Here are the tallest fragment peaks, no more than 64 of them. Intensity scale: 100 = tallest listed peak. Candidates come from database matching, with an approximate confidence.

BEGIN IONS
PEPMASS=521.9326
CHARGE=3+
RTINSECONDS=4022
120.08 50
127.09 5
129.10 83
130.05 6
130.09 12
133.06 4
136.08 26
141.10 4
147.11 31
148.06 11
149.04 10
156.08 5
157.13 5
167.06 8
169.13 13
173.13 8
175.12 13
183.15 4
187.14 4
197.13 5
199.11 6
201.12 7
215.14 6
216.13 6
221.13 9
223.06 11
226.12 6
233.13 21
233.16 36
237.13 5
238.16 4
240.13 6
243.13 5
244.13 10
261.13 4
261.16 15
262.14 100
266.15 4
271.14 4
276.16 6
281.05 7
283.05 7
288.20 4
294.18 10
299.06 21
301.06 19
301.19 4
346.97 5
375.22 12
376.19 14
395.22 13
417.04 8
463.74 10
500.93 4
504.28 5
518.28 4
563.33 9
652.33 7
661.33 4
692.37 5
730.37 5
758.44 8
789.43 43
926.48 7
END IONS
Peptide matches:
* M[Oxidation]LFMVHPEYRPK (near certain, 98%)
PTMs: oxidation on M1
Calculated mass: 1562.7738 Da
Mass error: +1.4 ppm
Share of listed intensity explained: 40%
Protein match: Casein kinase II subunit beta (CSNK2B, P67870)
Position in protein: 166-177
Species: Homo sapiens
Residues whose order the peaks leave open: M1-L2, F3-V5, Y9-P11
Assigned peaks:
F immonium	120.08
y1-H2O+	129.10
y1-NH3+	130.09
Y immonium	136.08
y1+	147.11
b2-CH4SO+	197.13
a2+	233.13
b2+	261.13
y6++	395.22
y7++	463.74
y4+	563.33
y10++	652.33
y5+	692.37
y6+	789.43
y7+	926.48

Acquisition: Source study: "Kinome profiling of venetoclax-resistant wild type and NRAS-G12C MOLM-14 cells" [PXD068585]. The sample was sourced from Homo sapiens. Conditions of this sample: strain: MOLM-14; material: cells; genotype: NRAS G12C; extract: multiplexed kinase inhibitor bead enrichment. Cleavage enzyme: trypsin. The spectra come from Q Exactive HF, and fragmentation was by HCD.